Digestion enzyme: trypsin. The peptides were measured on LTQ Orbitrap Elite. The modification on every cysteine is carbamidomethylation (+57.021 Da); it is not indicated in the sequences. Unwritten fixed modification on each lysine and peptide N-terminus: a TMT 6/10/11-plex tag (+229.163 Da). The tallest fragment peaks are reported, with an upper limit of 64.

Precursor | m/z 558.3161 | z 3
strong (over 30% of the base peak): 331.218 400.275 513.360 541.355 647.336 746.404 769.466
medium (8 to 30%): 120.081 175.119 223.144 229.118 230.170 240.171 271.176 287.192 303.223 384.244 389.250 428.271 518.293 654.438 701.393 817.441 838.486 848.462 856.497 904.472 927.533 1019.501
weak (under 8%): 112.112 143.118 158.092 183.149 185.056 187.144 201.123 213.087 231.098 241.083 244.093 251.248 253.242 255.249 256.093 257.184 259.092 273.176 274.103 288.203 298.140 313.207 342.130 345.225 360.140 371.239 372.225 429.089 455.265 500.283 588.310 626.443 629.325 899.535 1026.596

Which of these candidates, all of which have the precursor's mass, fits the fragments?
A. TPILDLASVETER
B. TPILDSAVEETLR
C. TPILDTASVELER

B fits best.

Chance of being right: 99%
Interpreted peaks: 541.355: b3, 331.218: b1, 647.336: y5, 746.404: y6, 513.360: a3, 769.466: b5, 400.275: a2, 175.119: y1, 518.293: y4, 229.118: int LD, 654.438: b4, 230.170: intact tag, 428.271: b2, 838.486: b6-H2O, 856.497: b6, 904.472: y8, 927.533: b7, 389.250: y3, 1019.501: y9, 271.176: y2-NH3, 303.223: a1, 817.441: y7, 259.092: int EE, 201.123: int LD-CO, 342.130: int EET-H2O, 629.325: y5-H2O, 626.443: a4, 158.092: y1-NH3, 371.239: y3-H2O, 231.098: int ET, 288.203: y2, 1026.596: b8, 500.283: y4-H2O, 256.093: int DSA-H2O, 213.087: int ET-H2O, 899.535: a7, 274.103: int DSA, 241.083: int EE-H2O, 372.225: y3-NH3, 360.140: int EET